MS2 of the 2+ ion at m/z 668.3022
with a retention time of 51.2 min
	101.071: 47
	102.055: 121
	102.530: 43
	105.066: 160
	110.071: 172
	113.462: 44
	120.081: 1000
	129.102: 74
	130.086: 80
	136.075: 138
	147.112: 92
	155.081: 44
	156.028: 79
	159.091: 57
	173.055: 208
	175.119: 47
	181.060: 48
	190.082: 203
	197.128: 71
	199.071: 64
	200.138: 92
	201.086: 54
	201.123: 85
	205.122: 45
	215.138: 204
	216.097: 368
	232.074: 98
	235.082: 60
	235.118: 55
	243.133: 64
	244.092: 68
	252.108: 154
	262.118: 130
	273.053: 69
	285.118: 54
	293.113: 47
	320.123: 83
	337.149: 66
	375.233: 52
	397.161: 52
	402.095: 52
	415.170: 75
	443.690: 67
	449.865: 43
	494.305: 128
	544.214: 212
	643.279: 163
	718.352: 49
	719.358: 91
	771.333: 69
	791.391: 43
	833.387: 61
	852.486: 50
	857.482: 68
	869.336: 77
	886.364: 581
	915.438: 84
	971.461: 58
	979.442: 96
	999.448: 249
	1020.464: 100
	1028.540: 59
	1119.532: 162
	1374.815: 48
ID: NHYEVQDLFNG 0.99
Monoisotopic mass: 1334.5891 Da
Explained intensity: 60%
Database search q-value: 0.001
Protein: Heat shock factor protein-like isoform X1 (LOC116305382, A0A6P8IV04)
Position in protein: 538-548
Order taken from the database: N1-H2, N10-G11
Matched peaks: 101.07 -> imm Q; 102.06 -> imm E; 110.07 -> imm H; 120.08 -> imm F; 136.08 -> imm Y; 173.06 -> y2-NH3; 190.08 -> y2; 216.10 -> internal QD-CO; 235.08 -> b2-NH3; 244.09 -> internal QD; 252.11 -> b2; 262.12 -> internal FN; 293.11 -> internal YE; 320.12 -> y3-NH3; 337.15 -> y3; 397.16 -> b3-H2O; 415.17 -> b3; 443.69 -> b7++; 544.21 -> b4; 643.28 -> b5; 771.33 -> b6; 869.34 -> b7-NH3; 886.36 -> b7; 999.45 -> b8

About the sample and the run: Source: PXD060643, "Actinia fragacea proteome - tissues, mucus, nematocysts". Material from Actinia fragacea was analysed. Sample details: extract: SDT buffer protein extract, trypsin digest. Protease used: trypsin. Analysis was carried out on Q Exactive HF.